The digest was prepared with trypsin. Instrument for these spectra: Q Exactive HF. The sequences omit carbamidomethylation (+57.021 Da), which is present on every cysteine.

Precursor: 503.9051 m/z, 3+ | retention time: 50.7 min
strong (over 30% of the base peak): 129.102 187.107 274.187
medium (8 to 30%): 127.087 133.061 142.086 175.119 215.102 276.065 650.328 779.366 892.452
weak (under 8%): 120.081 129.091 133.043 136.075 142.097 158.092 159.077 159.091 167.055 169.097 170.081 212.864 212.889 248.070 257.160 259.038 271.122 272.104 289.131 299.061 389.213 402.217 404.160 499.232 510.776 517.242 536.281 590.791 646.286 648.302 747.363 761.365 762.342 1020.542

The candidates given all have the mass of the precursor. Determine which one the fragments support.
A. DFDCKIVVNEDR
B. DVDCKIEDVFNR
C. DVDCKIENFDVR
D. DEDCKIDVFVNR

Which one? C, DVDCKIENFDVR. b and y ions matched: 1 for A, 9 for B, 12 for C and 1 for D.

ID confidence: high, 99%
What each peak is: 120.08: immonium F | 133.04: immonium C(cam) | 158.09: y1-17 | 175.12: y1 | 187.11: a2 | 215.10: b2 | 248.07: int DC-28 | 257.16: y2-17 | 274.19: y2 | 276.07: int DC | 289.13: int CK | 389.21: y3 | 402.22: int CKI | 404.16: int DCK | 510.78: y8^2+ | 517.24: int DCKI | 536.28: y4 | 590.79: y9^2+ | 648.30: y10^2+ | 650.33: y5 | 762.34: y6-17 | 779.37: y6 | 892.45: y7 | 1020.54: y8